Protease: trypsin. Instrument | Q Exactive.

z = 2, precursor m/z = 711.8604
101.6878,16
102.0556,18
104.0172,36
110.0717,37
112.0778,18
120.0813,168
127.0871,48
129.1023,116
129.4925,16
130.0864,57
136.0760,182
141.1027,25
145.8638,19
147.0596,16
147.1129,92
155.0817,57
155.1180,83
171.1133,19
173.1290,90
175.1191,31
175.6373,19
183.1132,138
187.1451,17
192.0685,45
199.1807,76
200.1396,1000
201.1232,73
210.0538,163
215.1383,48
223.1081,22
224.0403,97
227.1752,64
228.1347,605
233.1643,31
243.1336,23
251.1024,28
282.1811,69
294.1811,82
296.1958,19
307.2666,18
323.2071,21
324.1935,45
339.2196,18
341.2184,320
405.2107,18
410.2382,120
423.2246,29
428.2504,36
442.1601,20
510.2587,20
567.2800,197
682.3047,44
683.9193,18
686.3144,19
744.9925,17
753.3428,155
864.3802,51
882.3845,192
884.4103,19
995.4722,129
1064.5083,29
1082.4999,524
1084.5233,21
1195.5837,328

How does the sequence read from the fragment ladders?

Precursor m/z = 711.8604, charge = 2+, neutral mass = 1421.706 Da.

y series, read from the C-terminus, beginning at water plus a proton (19.018):
y1 147.1129: +128.0951 = K
y2 294.1811: +147.0682 = F
y3 423.2246: +129.0435 = possibly E
y4 510.2587: +87.0341 = S
y5 567.2800: +57.0213 = G
y6 682.3047: +115.0247 = D
y7 753.3428: +71.0381 = A
y8 882.3845: +129.0417 = E
y9 995.4722: +113.0877 = L/I
y10 1082.4999: +87.0277 = S
y11 1195.5837: +113.0838 = L/I
The last y ion falls 227.13 short of MH+, which corresponds to a gap consistent with A + R, or L/I + N, or Q + V

b series, N-terminal end first, starting from the mass of a proton (1.007):
b2 228.1347: +227.1274 = a gap consistent with A + R, or L/I + N, or Q + V
b3 341.2184: +113.0837 = L/I
b4 428.2504: +87.0320 = S

Putting the steps together: <227.1274>LSLEADGS<129.0435>FK. This is not a full sequence. L is written for L/I.

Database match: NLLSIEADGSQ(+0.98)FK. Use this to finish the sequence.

Gap 227.1274 -> NL (227.127)
Gap 129.0435 -> Q(+0.98) (129.043)
Peptide mass: 1421.704 Da (calculated).

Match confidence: 99%
Identified fragments: 200.1396 -> a2; 228.1347 -> b2; 1082.4999 -> y10; 1195.5837 -> y11; 341.2184 -> b3; 567.2800 -> y5; 882.3845 -> y8; 120.0813 -> imm F; 753.3428 -> y7; 183.1132 -> internal-LS-H2O; 995.4722 -> y9; 410.2382 -> b4-H2O; 129.1023 -> y1-H2O; 147.1129 -> y1; 173.1290 -> internal-LS-CO; 294.1811 -> y2; 199.1807 -> internal-LL-CO; 201.1232 -> internal-LS; 227.1752 -> internal-LL; 130.0864 -> y1-NH3; 864.3802 -> y8-H2O; 215.1383 -> internal-IE-CO; 324.1935 -> b3-NH3; 682.3047 -> y6; 428.2504 -> b4; 423.2246 -> y3; 243.1336 -> internal-IE; 323.2071 -> b3-H2O; 510.2587 -> y4; 102.0556 -> imm E; 405.2107 -> y3-H2O